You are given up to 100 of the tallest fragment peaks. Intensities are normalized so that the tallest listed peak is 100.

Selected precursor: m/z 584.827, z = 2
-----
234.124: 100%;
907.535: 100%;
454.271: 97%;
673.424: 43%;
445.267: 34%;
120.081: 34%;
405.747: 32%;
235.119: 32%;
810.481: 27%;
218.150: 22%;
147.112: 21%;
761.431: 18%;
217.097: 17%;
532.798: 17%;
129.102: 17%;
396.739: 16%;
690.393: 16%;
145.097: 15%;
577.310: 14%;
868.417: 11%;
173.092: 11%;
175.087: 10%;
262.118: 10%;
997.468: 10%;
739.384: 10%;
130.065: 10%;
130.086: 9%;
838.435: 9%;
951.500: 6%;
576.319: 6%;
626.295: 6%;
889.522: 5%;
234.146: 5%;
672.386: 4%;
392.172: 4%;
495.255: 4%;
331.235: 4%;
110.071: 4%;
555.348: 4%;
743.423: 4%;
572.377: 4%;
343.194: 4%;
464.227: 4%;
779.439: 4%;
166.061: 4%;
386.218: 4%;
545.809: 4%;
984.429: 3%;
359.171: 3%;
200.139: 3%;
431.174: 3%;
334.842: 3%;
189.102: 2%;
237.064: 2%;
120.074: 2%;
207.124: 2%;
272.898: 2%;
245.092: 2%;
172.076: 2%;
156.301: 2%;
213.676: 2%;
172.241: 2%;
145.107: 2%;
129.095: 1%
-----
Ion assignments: 147.112: y1 +K; 218.150: y2 +A; 331.235: y3 +L; 572.377: y5 +QL; 673.424: y6 +T; 810.481: y7 +H; 405.747: y7++; 907.535: y8 +P; 454.271: y8++; 262.118: b2 +NF; 359.171: b3 +P; 951.500: b8; 129.102: y1-H2O; 130.086: y1-NH3; 200.139: y2-H2O; 555.348: y5-NH3; 396.739: y7-H2O++; 889.522: y8-H2O; 445.267: y8-H2O++; 245.092: b2-NH3; 234.124: a2; 576.319: precursor-NH3++; 207.124: int PH-CO; 235.119: int PH; 343.194: int TQL; 464.227: int PHTQ; 577.310: int PHTQL; 690.393: int PHTQLL; 110.071: H immonium; 120.081: F immonium
Sequence: NFPHTQLLAK
Confidence: 0.99
PTMs: none
Theoretical neutral mass: 1167.6400 Da
Intensity explained: 76%
Taxon: Homo sapiens

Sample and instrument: Source species: Homo sapiens. The fragmentation method was HCD.